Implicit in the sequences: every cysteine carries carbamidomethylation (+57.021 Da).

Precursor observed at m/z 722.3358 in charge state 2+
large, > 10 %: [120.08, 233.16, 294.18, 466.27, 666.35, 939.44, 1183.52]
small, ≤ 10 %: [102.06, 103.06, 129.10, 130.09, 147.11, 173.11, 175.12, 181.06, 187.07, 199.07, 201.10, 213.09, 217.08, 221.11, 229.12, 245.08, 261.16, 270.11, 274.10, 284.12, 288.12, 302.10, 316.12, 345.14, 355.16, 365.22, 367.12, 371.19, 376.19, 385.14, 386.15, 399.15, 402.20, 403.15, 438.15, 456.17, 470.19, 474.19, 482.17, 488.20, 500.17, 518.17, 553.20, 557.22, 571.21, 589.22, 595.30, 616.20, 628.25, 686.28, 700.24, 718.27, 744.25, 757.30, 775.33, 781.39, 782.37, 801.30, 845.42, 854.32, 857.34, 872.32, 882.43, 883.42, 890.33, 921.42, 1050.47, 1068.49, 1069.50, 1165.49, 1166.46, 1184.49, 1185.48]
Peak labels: 147.11 (y1), 294.18 (y2), 365.22 (y3), 466.27 (y4), 666.35 (y6), 882.43 (y8), 939.44 (y9), 1068.49 (y10), 1183.52 (y11), 261.16 (b2), 376.19 (b3), 129.10 (y1-H2O), 130.09 (y1-NH3), 921.42 (y9-H2O), 1050.47 (y10-H2O), 1165.49 (y11-H2O), 233.16 (a2), 187.07 (EG internal), 199.07 (TD-H2O internal), 217.08 (TD internal), 229.12 (ID internal), 245.08 (DE internal), 274.10 (GTD internal), 316.12 (DAE internal), 345.14 (GTDA internal), 403.15 (DEGT internal), 102.06 (E immonium), 120.08 (F immonium)
Peptide call: FIDEGTDAETAFK (confidence 99%)
Modified residues: none
Monoisotopic mass: 1442.6565 Da
Mass error: +0.4 ppm
Intensity explained: 72%
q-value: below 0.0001
From protein: Aminopeptidase (pepN, A0A0H2ZN13)
Residues: 595-607
Observed mass: 1442.657 Da
Order taken from the database: F1-I2, T6-D7, A8-E9

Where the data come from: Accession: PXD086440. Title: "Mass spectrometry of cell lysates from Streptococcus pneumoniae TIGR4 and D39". Species in the dataset: Streptococcus pneumoniae TIGR4 and Streptococcus pneumoniae D39. The sample: strain: TIGR4; genotype: wild type; material: cell lysate; extract: size-exclusion fractions 4-5, >10 kDa, SDS-PAGE band. Proteolysis was carried out with trypsin. Recorded on Q Exactive HF.